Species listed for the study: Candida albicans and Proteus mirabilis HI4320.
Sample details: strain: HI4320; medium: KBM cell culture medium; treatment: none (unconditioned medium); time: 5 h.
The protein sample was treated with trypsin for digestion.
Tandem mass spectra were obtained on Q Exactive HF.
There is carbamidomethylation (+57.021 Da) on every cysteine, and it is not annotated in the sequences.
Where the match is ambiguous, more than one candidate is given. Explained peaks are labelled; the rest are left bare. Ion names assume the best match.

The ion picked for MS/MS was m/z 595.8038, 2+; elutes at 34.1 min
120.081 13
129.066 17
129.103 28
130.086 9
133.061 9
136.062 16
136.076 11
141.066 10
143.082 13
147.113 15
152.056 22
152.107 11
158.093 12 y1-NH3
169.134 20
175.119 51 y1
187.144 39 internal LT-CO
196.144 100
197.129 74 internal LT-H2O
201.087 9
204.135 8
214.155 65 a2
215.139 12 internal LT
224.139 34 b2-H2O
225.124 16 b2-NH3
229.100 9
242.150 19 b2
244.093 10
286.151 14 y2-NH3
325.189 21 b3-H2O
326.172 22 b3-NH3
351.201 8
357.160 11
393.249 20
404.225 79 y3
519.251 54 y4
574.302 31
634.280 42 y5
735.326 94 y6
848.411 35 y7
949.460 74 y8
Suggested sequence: QLTLTDDTQR
Probability correct: 0.99
PTMs: none
Chemical formula: C48H83N15O20
Theoretical neutral mass: 1189.5939 Da
Precursor error: -0.7 ppm
Cleavages seen: 7 of 9
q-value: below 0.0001
Organism: Proteus mirabilis
Precursor neutral mass: 1189.593 Da
Residues the ladder does not order: Q1-L2, T8-Q9